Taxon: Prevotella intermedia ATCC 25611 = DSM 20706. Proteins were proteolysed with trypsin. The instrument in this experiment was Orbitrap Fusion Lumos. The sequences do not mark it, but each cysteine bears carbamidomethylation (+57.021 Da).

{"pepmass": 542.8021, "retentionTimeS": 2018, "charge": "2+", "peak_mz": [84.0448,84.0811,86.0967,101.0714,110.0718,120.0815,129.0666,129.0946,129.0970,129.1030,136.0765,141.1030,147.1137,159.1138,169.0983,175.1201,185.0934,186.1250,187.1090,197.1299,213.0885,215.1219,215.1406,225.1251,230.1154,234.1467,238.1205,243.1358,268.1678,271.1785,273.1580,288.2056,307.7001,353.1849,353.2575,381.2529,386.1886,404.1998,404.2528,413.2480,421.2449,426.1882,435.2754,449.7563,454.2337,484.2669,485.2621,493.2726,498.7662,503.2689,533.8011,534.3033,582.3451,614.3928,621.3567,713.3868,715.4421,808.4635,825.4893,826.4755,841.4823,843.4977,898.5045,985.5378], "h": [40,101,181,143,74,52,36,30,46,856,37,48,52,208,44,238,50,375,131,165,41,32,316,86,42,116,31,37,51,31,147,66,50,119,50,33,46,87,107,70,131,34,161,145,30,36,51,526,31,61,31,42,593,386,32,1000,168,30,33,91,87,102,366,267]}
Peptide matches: {"VSGKMFFLR": 0.99}
PTMs: none
Chemical formula: C51H81N13O11S
Monoisotopic mass: 1083.5899 Da
Mass error: -0.3 ppm
Share of listed intensity explained: 59%
Cleavages seen: 8 of 8
Measured neutral mass: 1083.590 Da
Ion assignments: 175.1201 = y1, 288.2056 = y2, 435.2754 = y3, 582.3451 = y4, 713.3868 = y5, 841.4823 = y6, 421.2449 = y6^2, 898.5045 = y7, 449.7563 = y7^2, 985.5378 = y8, 493.2726 = y8^2, 187.1090 = b2, 503.2689 = b5, 271.1785 = y2-NH3, 484.2669 = y8-H2O^2, 169.0983 = b2-H2O, 485.2621 = b5-H2O, 243.1358 = b5-H2O^2, 159.1138 = a2, 533.8011 = precursor-H2O^2, 186.1250 = int(GK), 273.1580 = int(SGK), 404.1998 = int(SGKM), 426.1882 = int(MFF), 84.0811 = immonium K-NH3, 86.0967 = immonium L/I, 120.0815 = immonium F, 534.3033 = precursor-H2O^2+i